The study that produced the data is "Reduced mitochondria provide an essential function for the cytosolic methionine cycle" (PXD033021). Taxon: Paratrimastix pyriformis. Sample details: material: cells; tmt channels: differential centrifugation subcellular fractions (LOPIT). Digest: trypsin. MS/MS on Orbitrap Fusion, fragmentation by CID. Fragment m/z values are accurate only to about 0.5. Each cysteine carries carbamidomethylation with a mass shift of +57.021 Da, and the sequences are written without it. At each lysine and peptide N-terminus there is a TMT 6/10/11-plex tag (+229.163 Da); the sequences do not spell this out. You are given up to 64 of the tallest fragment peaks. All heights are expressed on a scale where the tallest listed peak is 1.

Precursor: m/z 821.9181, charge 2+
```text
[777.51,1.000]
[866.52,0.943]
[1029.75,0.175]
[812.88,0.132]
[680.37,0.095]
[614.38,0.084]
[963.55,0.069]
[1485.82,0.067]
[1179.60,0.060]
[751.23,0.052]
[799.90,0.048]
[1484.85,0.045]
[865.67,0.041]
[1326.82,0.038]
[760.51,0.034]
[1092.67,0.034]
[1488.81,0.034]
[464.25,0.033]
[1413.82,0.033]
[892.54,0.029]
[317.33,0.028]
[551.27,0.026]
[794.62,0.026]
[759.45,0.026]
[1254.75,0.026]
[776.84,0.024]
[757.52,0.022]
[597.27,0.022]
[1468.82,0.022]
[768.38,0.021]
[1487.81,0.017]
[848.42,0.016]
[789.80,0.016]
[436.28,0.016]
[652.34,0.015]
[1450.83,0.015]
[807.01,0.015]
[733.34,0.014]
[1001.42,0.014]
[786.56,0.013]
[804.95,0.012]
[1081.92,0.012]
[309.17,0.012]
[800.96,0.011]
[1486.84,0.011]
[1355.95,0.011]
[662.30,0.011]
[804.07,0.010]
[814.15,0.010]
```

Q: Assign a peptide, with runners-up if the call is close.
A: SFSEADYPQTLR
Match probability: 99%
Not ruled out: none close

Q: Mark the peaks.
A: 317.33 is b1; 464.25 is b2; 551.27 is b3; 597.27 is y5-17; 614.38 is y5; 680.37 is b4; 751.23 is b5; 759.45 is y6-18; 760.51 is y6-17; 777.51 is y6; 812.88 is precursor-18^2; 866.52 is b6; 892.54 is y7; 963.55 is y8; 1029.75 is b7; 1092.67 is y9; 1179.60 is y10; 1254.75 is b9; 1326.82 is y11; 1450.83 is b11-18; 1468.82 is b11

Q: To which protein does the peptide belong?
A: FAS-associated factor 2 (PAPYR_3303, A0ABQ8UQT1), residues 288 to 299.

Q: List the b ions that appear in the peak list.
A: b1, b2, b3, b4, b5, b6, b7, b9 and b11.

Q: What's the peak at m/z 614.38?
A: You are looking at y5 at m/z 614.38, which corresponds to the last 5 residues (PQTLR), charge 1+.